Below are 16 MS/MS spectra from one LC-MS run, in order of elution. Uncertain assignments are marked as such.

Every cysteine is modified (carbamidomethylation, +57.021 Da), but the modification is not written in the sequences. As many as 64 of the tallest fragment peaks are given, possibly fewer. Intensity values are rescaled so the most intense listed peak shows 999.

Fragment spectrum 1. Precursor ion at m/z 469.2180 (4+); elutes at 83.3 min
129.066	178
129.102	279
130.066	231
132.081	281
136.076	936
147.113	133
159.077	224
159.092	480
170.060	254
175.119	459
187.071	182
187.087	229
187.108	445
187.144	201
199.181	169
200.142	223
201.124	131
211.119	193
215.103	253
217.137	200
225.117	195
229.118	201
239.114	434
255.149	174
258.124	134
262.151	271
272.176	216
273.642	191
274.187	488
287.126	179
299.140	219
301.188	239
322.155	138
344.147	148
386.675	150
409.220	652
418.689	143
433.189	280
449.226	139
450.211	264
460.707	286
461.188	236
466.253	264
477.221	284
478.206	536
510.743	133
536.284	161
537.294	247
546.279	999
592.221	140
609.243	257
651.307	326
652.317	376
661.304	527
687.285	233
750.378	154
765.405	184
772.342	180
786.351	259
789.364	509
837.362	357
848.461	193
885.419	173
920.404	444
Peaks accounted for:
175.119	y1 +R
262.151	y2 +S
409.220	y3 +F
546.279	y4 +H
273.642	y4^2
661.304	y5 +D
789.364	y6 +Q
920.404	y7 +M
460.707	y7^2
322.155	y5-H2O^2
772.342	y6-NH3
386.675	y6-NH3^2
239.114	b2-H2O
478.206	b4-NH3
609.243	b5-NH3
837.362	b7-NH3
418.689	b7-H2O^2
Candidates:
* QQTHMLDVMQDHFSR with an M+1 precursor [good, 85%]
Chemical formula: C78H121N25O25S2
Intensity explained: 36%
Species: Homo sapiens

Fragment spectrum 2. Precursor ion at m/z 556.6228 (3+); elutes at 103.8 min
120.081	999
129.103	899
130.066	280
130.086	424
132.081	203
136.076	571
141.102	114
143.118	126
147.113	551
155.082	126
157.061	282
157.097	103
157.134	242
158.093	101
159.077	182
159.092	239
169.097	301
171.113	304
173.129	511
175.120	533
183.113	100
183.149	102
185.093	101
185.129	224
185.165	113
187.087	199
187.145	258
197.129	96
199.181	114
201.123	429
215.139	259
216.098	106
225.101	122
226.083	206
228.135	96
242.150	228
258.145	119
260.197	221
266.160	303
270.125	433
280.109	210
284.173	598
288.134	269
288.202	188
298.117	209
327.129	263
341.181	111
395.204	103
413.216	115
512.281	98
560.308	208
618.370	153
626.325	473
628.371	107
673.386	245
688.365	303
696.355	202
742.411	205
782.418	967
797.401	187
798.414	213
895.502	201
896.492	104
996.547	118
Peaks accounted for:
147.113	y1 +K
284.173	y2 +H
413.216	y3 +E
512.281	y4 +V
626.325	y5 +N
782.418	y7 +GV
895.502	y8 +L
996.547	y9 +T
129.103	y1-H2O
130.086	y1-NH3
266.160	y2-H2O
395.204	y3-H2O
298.117	b2-H2O
288.134	a2
159.092	immonium W
Candidates:
* EWIQNTLGVNVEHK with an M+1 precursor [fair, 80%]
* EWIQ[Deamidated]NTLGVNVEHK [speculative, 5%]
* EWIQN[Deamidated]TLGVNVEHK [speculative, 5%]
Species: Homo sapiens

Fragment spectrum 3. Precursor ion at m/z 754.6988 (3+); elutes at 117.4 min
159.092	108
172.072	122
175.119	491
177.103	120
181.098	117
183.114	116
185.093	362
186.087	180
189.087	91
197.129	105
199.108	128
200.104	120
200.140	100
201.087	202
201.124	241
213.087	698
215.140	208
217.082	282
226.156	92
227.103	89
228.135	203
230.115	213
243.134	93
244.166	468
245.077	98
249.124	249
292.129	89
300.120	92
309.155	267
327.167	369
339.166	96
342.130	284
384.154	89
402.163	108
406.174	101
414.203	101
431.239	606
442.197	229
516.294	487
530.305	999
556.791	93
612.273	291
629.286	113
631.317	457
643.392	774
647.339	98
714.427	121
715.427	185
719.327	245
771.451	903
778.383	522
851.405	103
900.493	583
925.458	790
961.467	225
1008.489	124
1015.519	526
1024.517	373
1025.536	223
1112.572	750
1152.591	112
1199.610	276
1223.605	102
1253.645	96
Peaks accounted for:
175.119	y1 +R
431.239	y4 +NAA
530.305	y5 +V
643.392	y6 +L
714.427	y7 +A
771.451	y8 +G
900.493	y9 +E
1015.519	y10 +D
1112.572	y11 +P
556.791	y11^2
1199.610	y12 +S
217.082	b2 +TD
402.163	b4 +GQ
629.286	b6 +LN
384.154	b4-H2O
189.087	a2
185.093	internal SP
186.087	internal GQ
200.104	internal QA
200.140	internal LN-CO
213.087	internal PD
228.135	internal LN
230.115	internal AAS
245.077	internal DE
292.129	internal YQ
300.120	internal SPD
327.167	internal AASP
342.130	internal PDE
406.174	internal NYQ
715.427	y7+i
Candidates:
* TDGQLNYQAASPDEGALVNAAR with an M+1 precursor [good, 90%]
Chemical formula: C94H149N29O36
Intensity explained: 57%
Species: Homo sapiens

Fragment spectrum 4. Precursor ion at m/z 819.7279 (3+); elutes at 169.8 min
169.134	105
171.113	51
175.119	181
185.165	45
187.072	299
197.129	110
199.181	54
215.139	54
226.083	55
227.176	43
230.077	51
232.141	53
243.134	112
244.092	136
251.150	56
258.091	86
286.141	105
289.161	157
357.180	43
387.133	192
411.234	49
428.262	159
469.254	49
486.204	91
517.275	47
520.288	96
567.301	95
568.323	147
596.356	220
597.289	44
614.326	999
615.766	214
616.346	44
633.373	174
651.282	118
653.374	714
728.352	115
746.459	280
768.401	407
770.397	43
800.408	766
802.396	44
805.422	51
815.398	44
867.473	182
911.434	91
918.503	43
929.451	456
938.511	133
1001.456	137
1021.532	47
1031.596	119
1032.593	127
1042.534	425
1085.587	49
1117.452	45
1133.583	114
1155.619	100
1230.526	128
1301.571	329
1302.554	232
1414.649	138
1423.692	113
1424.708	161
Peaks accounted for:
175.119	y1 +R
289.161	y2 +N
517.275	y4 +VE
614.326	y5 +P
800.408	y6 +W
929.451	y7 +E
1042.534	y8 +L
1155.619	y9 +I
469.254	b4
568.323	b5 +V
728.352	b6 +C
815.398	b7 +S
1001.456	b9 +GE
1230.526	b11 +ND
615.766	b11^2
1301.571	b12 +A
651.282	b12^2
1414.649	b13 +I
911.434	y7-H2O
169.134	internal PV-CO
187.072	internal GE
197.129	internal PV
199.181	internal IL-CO
215.139	internal LE-CO
226.083	internal EN-H2O
227.176	internal IL
230.077	internal ND
243.134	internal LE
244.092	internal EN
Candidates:
* LAFHVCSGENDAILEWPVENR with an M+1 precursor [good, 90%]
Chemical formula: C108H162N30O34S
Intensity explained: 56%
Species: Homo sapiens

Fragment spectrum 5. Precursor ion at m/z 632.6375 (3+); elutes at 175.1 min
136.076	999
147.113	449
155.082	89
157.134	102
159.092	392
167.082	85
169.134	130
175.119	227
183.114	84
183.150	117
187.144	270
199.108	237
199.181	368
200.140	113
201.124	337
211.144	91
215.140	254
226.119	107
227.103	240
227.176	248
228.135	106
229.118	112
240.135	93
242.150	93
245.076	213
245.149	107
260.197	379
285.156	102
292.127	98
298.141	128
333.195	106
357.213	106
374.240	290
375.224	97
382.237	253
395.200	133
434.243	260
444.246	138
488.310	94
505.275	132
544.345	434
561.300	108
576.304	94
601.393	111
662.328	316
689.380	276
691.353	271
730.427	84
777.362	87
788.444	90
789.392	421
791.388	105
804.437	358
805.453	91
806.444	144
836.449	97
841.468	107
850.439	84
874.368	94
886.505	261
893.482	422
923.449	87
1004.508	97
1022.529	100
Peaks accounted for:
147.113	y1 +K
260.197	y2 +L
374.240	y3 +N
544.345	y5 +GI
806.444	y7 +DF
893.482	y8 +S
155.082	b2 +GP
226.119	b3 +A
357.213	y3-NH3
1004.508	y9-H2O
285.156	internal GIN
Candidates:
* GPAFNMASPESDFGINLK with an M+1 precursor [tentative, 60%]
* GPAFN[Deamidated]MASPESDFGINLK [speculative, 30%]
Species: Homo sapiens

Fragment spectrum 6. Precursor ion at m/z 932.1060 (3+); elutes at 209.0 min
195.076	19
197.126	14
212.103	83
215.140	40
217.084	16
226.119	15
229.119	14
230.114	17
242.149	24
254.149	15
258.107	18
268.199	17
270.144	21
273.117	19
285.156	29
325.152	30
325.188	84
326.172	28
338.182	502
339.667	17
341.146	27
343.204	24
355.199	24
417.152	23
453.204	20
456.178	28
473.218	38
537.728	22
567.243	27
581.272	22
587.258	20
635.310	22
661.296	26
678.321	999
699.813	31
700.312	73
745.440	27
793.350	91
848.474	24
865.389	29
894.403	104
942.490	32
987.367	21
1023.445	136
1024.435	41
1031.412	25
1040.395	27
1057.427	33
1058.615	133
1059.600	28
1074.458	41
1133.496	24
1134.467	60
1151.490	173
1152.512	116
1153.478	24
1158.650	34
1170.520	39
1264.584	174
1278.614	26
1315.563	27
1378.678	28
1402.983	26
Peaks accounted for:
338.182	y2 +YR
453.204	y3 +D
581.272	y5 +GA
678.321	y6 +P
339.667	y6^2
793.350	y7 +D
894.403	y8 +T
1023.445	y9 +E
1151.490	y10 +Q
1264.584	y11 +I
285.156	b3 +GNL
473.218	b5 +GM
587.258	b6 +N
1074.458	b10
1315.563	b12 +LQ
661.296	y6-NH3
1133.496	y10-H2O
1134.467	y10-NH3
567.243	y10-H2O^2
1152.512	y20-NH3^2
325.152	b4-NH3
1057.427	b10-NH3
1170.520	b11-NH3
212.103	internal QT-H2O
215.140	internal TL
226.119	internal PGA
230.114	internal QT
242.149	internal LQ
258.107	internal QE
341.146	internal DPGA
417.152	internal CQQ
Candidates:
* GNLGMNCQQALQTLIQETDPGADYR with an M+1 precursor [good, 90%]
Chemical formula: C115H185N35O42S2
Intensity explained: 75%
Species: Homo sapiens

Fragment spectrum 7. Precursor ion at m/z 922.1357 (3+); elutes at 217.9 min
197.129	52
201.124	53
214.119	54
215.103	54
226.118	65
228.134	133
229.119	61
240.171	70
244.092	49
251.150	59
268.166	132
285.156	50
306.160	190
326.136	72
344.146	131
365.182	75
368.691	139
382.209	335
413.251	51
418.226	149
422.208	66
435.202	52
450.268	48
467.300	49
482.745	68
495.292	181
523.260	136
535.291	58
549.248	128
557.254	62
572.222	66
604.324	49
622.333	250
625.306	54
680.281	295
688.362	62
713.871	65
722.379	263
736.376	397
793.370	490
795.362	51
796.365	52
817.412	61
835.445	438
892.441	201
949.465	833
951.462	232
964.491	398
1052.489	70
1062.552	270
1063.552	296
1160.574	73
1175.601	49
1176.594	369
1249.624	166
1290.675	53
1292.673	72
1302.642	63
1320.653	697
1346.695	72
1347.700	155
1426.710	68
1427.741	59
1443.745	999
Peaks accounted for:
306.160	y2 +MR
435.202	y3 +E
549.248	y4 +N
680.281	y5 +M
793.370	y6 +I
892.441	y7 +V
949.465	y8 +G
1062.552	y9 +L
1176.594	y10 +N
1346.695	y12 +GL
1443.745	y13 +P
722.379	y13^2
251.150	b2 +HL
422.208	b4 +GN
523.260	b5 +T
622.333	b6 +V
736.376	b7 +N
368.691	b7^2
835.445	b8 +V
418.226	b8^2
964.491	b9 +E
482.745	b9^2
1063.552	b10 +V
1249.624	b12 +DA
625.306	b12^2
1320.653	b13 +A
1426.710	y13-NH3
713.871	y13-NH3^2
604.324	b6-H2O
1160.574	b11-H2O
1302.642	b13-H2O
201.124	internal TV
214.119	internal VN
215.103	internal VD
226.118	internal APG
228.134	internal LN
229.119	internal VE
244.092	internal NE
268.166	internal PGL
285.156	internal LGN
326.136	internal EVD-H2O
344.146	internal EVD
382.209	internal PGLN
495.292	internal PGLNL
1347.700	y12+i
Candidates:
* HLGNTVNVEVDAAPGLNLGVIMNEMR with an M+1 precursor [good, 90%]
Chemical formula: C117H195N35O38S2
Intensity explained: 88%
Species: Homo sapiens

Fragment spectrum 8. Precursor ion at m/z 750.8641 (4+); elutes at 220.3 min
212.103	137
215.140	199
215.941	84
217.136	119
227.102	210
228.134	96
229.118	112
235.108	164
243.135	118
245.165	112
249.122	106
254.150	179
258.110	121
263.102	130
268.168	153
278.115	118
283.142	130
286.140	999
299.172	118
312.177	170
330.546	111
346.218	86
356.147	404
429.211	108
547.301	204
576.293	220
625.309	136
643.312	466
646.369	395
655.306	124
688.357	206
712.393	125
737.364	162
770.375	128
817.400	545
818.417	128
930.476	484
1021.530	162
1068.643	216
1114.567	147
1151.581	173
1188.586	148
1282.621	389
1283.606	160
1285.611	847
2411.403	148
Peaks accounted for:
312.177	y2 +HR
688.357	y5 +NYV
817.400	y6 +E
930.476	y7 +I
1188.586	y9 +EE
1285.611	y10 +P
643.312	y10^2
429.211	y10^3
286.140	b3 +GLD
356.147	internal PEE
547.301	internal PAIQH
646.369	internal PAIQHV
Candidates:
* GLDFPAIQHVINYDMPEEIENYVHR with an M+1 precursor [tentative, 50%]
* GLDFPAIQHVIN[Deamidated]YDMPEEIENYVHR [speculative, 25%]
* GLDFPAIQ[Deamidated]HVINYDMPEEIENYVHR [speculative, 15%]
Species: Homo sapiens

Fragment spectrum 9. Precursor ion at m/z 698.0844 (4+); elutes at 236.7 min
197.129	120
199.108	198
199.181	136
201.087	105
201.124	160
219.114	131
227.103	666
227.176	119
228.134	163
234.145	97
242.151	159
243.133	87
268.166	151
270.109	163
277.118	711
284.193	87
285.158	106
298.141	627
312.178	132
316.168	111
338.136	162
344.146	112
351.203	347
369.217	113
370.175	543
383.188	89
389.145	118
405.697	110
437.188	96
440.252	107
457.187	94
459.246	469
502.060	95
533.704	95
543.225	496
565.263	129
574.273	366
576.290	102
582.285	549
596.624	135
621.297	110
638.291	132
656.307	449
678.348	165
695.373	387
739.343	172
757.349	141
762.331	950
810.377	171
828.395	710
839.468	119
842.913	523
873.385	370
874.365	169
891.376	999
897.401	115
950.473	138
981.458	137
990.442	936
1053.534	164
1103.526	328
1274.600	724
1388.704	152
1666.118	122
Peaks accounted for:
312.178	y2 +HR
459.246	y3 +F
574.273	y4 +D
762.331	y6 +GM
891.376	y7 +E
990.442	y8 +V
1103.526	y9 +L
1274.600	y11 +GN
842.913	y15^2
389.145	b3 +ICD
543.225	b5 +PG
656.307	b6 +L
757.349	b7 +T
828.395	b8 +A
874.365	y7-NH3
437.188	y7-H2O^2
638.291	b6-H2O
739.343	b7-H2O
810.377	b8-H2O
199.108	internal EP-CO
201.087	internal EA
219.114	internal AF
227.103	internal EP
228.134	internal NL
242.151	internal ALG
268.166	internal PGL
270.109	internal DPG
277.118	internal FE
285.158	internal LGN
298.141	internal PEA
440.252	internal PGLTA
582.285	internal PEALGN
Candidates:
* ICDPGLTAFEPEALGNLVEGMDFHR with an M+1 precursor [good, 90%]
Chemical formula: C122H186N32O39S2
Intensity explained: 70%
Species: Homo sapiens

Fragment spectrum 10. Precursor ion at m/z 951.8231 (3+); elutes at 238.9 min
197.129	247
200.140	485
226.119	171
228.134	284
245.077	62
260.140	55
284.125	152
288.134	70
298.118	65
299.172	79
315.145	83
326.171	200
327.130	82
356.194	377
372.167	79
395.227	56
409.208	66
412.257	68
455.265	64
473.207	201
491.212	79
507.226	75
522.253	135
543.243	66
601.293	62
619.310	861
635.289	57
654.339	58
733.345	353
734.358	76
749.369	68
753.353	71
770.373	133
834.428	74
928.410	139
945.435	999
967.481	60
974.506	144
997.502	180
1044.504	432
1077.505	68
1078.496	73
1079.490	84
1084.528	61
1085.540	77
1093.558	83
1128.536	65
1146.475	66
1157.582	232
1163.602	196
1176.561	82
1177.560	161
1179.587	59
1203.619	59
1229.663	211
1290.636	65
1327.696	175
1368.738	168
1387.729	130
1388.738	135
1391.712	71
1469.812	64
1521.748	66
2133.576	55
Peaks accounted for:
522.253	y4
619.310	y5 +P
733.345	y6 +N
945.435	y8 +PD
1044.504	y9 +V
1157.582	y10 +I
1327.696	y12 +GL
228.134	b2 +NI
356.194	b3 +Q
455.265	b4 +V
770.373	b7 +DEA
997.502	b9 +NL
601.293	y5-H2O
928.410	y8-NH3
753.353	b7-NH3
1093.558	b10-NH3
200.140	a2
197.129	internal VP
245.077	internal DE
260.140	internal TW-CO
288.134	internal TW
299.172	internal ANL
315.145	internal WQ
327.130	internal PDN
372.167	internal WQG
412.257	internal ANLL
473.207	internal PPYD
Candidates:
* NIQVDEANLLTWQGLIVPDNPPYDK with an M+1 precursor [good, 90%]
Chemical formula: C129H198N32O41
Intensity explained: 64%
Species: Homo sapiens

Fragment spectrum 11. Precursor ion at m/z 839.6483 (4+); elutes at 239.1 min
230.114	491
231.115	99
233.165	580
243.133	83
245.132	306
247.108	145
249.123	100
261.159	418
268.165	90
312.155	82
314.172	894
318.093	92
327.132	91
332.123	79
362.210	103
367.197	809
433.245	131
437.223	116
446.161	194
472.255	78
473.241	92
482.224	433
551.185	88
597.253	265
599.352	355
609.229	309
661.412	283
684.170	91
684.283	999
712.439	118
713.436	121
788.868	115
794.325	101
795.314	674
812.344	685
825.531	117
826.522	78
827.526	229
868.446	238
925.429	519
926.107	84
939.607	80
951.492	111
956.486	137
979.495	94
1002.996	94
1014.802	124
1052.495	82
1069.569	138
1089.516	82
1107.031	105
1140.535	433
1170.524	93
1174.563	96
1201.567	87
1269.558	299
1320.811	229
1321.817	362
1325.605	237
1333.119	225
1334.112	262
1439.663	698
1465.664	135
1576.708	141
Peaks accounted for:
367.197	y3 +YGK
482.224	y4 +D
597.253	y5 +D
684.283	y6 +S
812.344	y7 +Q
925.429	y8 +I
1140.535	y10 +SQ
1269.558	y11 +E
1439.663	y13 +GL
1576.708	y14 +H
788.868	y14^2
1333.119	y23^2
314.172	b3 +AEL
794.325	y7-H2O
795.314	y7-NH3
230.114	internal TQ
231.115	internal FT-H2O
233.165	internal LF-CO
243.133	internal EL
249.123	internal FT
261.159	internal LF
318.093	internal SDD
362.210	internal LFT
Candidates:
* AELFTQSCADLDKWLHGLESQIQSDDYGK with an M+1 precursor [good, 90%]
Chemical formula: C146H220N38O51S
Intensity explained: 60%
Species: Homo sapiens

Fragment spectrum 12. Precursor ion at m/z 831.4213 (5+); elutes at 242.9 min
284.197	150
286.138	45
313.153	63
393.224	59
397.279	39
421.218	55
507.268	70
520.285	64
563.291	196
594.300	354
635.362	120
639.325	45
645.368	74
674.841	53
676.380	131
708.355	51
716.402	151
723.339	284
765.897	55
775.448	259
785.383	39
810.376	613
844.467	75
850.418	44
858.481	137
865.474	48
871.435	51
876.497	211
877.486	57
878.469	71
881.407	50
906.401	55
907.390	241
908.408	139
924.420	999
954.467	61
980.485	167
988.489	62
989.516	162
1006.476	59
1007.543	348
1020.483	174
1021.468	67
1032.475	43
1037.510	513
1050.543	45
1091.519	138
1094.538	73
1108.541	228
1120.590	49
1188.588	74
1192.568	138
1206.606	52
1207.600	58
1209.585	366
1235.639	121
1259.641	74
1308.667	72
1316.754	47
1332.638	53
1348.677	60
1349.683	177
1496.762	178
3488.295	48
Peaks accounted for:
393.224	y3 +FAR
507.268	y4 +N
594.300	y5 +S
723.339	y6 +E
810.376	y7 +S
924.420	y8 +N
1037.510	y9 +L
1108.541	y10 +A
1209.585	y11 +T
1308.667	y12 +V
676.380	b7
775.448	b8 +V
876.497	b9 +T
1007.543	b10 +M
1235.639	b12 +LD
1349.683	b13 +N
1496.762	b14 +F
906.401	y8-H2O
907.390	y8-NH3
1020.483	y9-NH3
1091.519	y10-NH3
1192.568	y11-NH3
858.481	b9-H2O
989.516	b10-H2O
313.153	internal PTN
421.218	internal PSHV
520.285	internal PSHVV
563.291	internal PTNLH
Candidates:
* AALPSHVVTMLDNFPTNLHPMSQLSAAVTALNSESNFAR with an M+1 precursor [good, 85%]
Chemical formula: C181H287N51O57S2
Intensity explained: 72%
Species: Homo sapiens

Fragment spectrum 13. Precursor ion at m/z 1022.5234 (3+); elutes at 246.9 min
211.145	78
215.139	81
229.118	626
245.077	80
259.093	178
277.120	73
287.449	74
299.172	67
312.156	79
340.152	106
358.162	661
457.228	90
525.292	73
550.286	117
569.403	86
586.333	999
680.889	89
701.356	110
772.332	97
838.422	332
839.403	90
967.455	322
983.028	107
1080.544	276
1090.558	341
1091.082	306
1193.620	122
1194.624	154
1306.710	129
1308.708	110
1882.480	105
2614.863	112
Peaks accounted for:
586.333	y5
701.356	y6 +D
838.422	y7 +H
967.455	y8 +E
1080.544	y9 +I
1193.620	y10 +L
1306.710	y11 +L
983.028	y17^2
1090.558	y19^2 +SQ
229.118	b2 +VE
358.162	b3 +E
457.228	b4 +V
772.332	b7 +EDA
340.152	b3-H2O
215.139	internal TL
245.077	internal ED
259.093	internal EE
312.156	internal DPV
1194.624	y10+i
Candidates:
* VEEVEDAISQTSQTLQLLIEHDPVSQR with an M+1 precursor [good, 90%]
Chemical formula: C130H214N36O49
Intensity explained: 78%
Species: Homo sapiens

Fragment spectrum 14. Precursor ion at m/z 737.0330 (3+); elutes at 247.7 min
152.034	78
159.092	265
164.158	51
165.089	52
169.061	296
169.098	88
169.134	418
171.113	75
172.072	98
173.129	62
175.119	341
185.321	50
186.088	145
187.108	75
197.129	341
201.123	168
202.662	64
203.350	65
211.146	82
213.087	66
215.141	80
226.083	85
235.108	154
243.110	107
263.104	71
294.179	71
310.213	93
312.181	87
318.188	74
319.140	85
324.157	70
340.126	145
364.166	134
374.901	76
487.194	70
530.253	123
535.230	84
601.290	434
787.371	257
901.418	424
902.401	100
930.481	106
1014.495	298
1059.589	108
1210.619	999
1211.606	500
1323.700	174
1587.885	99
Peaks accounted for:
175.119	y1 +R
312.181	y2 +H
530.253	y4 +SM
601.290	y5 +A
787.371	y6 +W
901.418	y7 +N
1014.495	y8 +L
1210.619	y10 +PV
1323.700	y11 +L
186.088	b2 +GQ
243.110	b3 +G
169.061	b2-NH3
226.083	b3-NH3
340.126	b4-NH3
487.194	b5-NH3
169.134	internal PV-CO
172.072	internal GN
197.129	internal PV
211.146	internal LP
235.108	internal FS
310.213	internal LPV
319.140	internal GNF
159.092	immonium W
Candidates:
* GQGNFFSFLPVLNWASMHR with an M+1 precursor [good, 90%]
Chemical formula: C103H146N28O25S
Intensity explained: 69%
Species: Homo sapiens

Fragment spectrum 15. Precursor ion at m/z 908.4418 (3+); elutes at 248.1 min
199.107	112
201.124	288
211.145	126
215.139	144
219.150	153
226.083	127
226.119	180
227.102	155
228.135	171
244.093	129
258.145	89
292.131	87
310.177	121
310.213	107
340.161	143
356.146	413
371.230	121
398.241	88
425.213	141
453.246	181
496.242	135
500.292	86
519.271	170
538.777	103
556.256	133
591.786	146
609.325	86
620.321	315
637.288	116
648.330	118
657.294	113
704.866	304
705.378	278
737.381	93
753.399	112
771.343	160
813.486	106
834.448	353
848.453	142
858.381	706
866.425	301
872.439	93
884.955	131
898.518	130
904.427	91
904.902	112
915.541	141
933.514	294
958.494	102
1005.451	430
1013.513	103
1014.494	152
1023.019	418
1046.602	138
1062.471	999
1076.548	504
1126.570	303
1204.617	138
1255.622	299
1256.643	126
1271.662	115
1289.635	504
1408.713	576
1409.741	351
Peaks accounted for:
425.213	y3 +YSR
556.256	y4 +M
771.343	y6 +NT
858.381	y7 +S
1005.451	y8 +F
1062.471	y9 +G
201.124	b2 +SL
258.145	b3 +G
371.230	b4 +L
1271.662	b12
500.292	b5-H2O
228.135	internal GGL
292.131	internal GFS
356.146	internal PEE
Candidates:
* SLGLFGLQ[Deamidated]VPEEYGGLGFSNTMYSR [fair, 65%]
* SLGLFGLQVPEEYGGLGFSNTMYSR with an M+1 precursor [speculative, 25%]
Species: Homo sapiens

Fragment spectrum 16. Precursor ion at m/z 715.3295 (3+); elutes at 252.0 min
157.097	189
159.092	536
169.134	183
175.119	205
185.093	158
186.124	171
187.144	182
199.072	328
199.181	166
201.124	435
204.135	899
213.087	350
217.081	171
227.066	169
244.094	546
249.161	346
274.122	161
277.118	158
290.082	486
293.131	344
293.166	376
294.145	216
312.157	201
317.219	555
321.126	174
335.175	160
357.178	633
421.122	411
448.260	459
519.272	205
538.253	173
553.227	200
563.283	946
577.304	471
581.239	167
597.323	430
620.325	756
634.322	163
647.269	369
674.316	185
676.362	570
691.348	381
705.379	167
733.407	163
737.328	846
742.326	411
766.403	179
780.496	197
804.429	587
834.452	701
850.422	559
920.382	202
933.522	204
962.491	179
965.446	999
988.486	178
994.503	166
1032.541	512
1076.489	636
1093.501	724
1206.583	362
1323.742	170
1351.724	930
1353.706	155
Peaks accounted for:
204.135	y2 +GK
317.219	y3 +L
448.260	y4 +M
577.304	y5 +E
737.328	y6 +C
850.422	y7 +L
965.446	y8 +D
1093.501	y9 +Q
1206.583	y10 +I
186.124	y2-H2O
538.253	y9-H2O^2
213.087	b2-H2O
312.157	b3-H2O
920.382	b8-H2O
357.178	internal IQD
421.122	internal CEM
159.092	immonium W
Candidates:
* ETVN[Deamidated]GSWYIQDLCEMLGK [firm, 99%]
Chemical formula: C93H142N22O32S2
Intensity explained: 36%
Species: Homo sapiens

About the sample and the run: The sample was taken from Homo sapiens. Digested with trypsin. The fragmentation method was HCD.